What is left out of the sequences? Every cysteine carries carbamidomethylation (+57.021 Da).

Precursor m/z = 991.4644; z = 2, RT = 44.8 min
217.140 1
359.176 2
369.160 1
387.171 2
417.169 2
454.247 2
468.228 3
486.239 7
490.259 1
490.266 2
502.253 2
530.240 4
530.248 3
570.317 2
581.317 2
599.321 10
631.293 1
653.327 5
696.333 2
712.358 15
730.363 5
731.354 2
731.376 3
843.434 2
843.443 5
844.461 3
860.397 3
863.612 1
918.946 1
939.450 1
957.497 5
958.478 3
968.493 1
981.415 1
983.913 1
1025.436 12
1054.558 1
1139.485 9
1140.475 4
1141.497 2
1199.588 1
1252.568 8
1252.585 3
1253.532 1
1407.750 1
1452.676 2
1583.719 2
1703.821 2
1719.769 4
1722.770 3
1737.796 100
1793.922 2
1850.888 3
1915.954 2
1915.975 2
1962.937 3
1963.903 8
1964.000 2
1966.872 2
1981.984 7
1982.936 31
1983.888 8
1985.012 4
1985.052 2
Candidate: MLPGMTVINPCDYNQTK (prob. 99%)
Modifications: only the fixed ones; Formula: C84H136N22O27S3; Theoretical neutral mass: 1980.9107 Da; Error: +1.8 ppm; Intensity explained: 61%; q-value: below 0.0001; Order taken from the database: P3-G4, C11-D12, N14-K17
Labelled peaks: 217.140 a2, 387.171 internal PGMT, 486.239 internal PGMTV, 490.259 y4, 502.253 a5, 530.248 b5, 599.321 internal PGMTVI, 631.293 b6, 653.327 y5, 712.358 b7-H2O, 730.363 b7, 843.443 b8, 860.397 y15-H2O^2+, 957.497 b9, 1025.436 y8, 1054.558 b10, 1139.485 y9, 1252.568 y10, 1452.676 y12, 1583.719 y13, 1719.769 y15-H2O, 1737.796 y15, 1850.888 y16

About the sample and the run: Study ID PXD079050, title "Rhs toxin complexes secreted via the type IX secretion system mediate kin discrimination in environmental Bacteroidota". Organism(s): Chryseobacterium nematophagum. The sample: material: culture supernatant (secreted proteins); time: overnight culture; extract: TCA precipitation. Enzymatic digestion was performed using trypsin. Instrument of acquisition: timsTOF HT.